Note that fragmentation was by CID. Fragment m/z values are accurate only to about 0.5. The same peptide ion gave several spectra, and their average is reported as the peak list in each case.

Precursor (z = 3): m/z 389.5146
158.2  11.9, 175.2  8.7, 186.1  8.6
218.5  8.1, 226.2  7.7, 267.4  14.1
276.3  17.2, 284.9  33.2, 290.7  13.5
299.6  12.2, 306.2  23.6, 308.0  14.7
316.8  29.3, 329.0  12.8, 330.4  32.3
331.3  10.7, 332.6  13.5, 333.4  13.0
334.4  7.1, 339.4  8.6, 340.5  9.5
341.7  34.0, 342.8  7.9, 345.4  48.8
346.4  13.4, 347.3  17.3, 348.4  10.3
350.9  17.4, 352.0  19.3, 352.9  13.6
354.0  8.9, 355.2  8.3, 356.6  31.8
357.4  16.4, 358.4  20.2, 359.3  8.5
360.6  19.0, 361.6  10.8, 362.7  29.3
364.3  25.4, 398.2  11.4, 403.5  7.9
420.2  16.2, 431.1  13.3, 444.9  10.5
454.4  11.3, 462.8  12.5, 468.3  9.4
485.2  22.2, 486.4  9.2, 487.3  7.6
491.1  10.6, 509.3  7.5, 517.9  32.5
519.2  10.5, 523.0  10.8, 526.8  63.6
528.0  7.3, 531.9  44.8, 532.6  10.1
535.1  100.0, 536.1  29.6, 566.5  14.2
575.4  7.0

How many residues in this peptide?
Length: 9 residues.

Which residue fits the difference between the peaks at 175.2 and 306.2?
Here the gap is 131.0, a match for methionine (M) with its residue mass of 131.0.

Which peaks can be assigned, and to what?
mz,ion
535.1,y4
526.8,y8²⁺
341.7,y5²⁺
536.1,y4 iso1
316.8,b5²⁺
306.2,y2
485.2,b4
420.2,y3
462.8,y7²⁺
398.2,y6²⁺
486.4,b4 iso1
175.2,y1
226.2,b2-NH3

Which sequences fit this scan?
1. NKELM(ox)DNMR, firm, 99%

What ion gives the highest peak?
Peak at m/z 535.1, assigned y4: the last 4 residues (DNMR), charge 1+.

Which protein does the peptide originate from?
Trigger factor (tig, P0A850), residues 391 to 399.

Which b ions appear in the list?
b4 and b5.

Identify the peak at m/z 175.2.
The ion at m/z 175.2 is y1, corresponding to the last residue (R), charge 1+.